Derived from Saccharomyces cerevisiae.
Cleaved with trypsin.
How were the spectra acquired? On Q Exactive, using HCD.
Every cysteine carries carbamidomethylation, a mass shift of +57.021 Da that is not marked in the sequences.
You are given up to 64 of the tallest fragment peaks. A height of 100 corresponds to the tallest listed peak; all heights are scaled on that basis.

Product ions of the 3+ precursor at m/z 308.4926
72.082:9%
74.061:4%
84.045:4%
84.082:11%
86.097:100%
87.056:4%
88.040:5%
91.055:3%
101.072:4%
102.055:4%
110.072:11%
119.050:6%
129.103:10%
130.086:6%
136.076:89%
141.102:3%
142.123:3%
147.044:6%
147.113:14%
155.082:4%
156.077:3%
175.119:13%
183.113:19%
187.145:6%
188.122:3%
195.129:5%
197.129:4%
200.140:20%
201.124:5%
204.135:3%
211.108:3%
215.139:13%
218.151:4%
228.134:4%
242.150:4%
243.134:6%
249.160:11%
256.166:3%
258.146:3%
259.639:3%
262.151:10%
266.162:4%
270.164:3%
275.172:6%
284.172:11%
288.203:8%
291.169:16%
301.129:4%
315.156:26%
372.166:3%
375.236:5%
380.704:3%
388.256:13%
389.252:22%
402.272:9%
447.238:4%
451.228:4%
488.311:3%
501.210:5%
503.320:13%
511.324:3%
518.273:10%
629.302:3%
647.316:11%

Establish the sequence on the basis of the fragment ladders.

The neutral mass of the precursor (m/z 308.4926, 3+) is 922.456 Da.

y ions in order from the C-terminus, measured from water plus a proton (19.018):
y1 147.113: +128.095 = K
y2 284.172: +137.059 = H
y3 447.238: +163.066 = Y
y4 518.273: +71.035 = A
y5 647.316: +129.043 = E
The gap from the last y ion to the whole peptide (MH+) is 276.15, which corresponds to a gap that may be L/I + Y (this step gives no order)

These steps get as far as [276.15]EAYHK, leaving the gaps open.

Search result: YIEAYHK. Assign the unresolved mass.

YI accounts for the 276.15 gap (calc. 276.147).
Peptide mass: 922.455 Da (calculated).

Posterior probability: 99%
Peak annotations: 74.061 -> y1²⁺; 84.045 -> E-H2O immonium; 84.082 -> K-NH3 immonium; 86.097 -> L/I immonium; 102.055 -> E immonium; 110.072 -> H immonium; 129.103 -> y1-H2O; 130.086 -> y1-NH3; 136.076 -> Y immonium; 147.113 -> y1; 215.139 -> internal-IE-CO; 243.134 -> internal-IE; 249.160 -> a2; 259.639 -> y4²⁺; 266.162 -> y2-H2O; 284.172 -> y2; 301.129 -> internal-YH; 315.156 -> y5-H2O²⁺; 372.166 -> internal-AYH; 380.704 -> y6²⁺; 447.238 -> y3; 501.210 -> internal-EAYH; 518.273 -> y4; 629.302 -> y5-H2O; 647.316 -> y5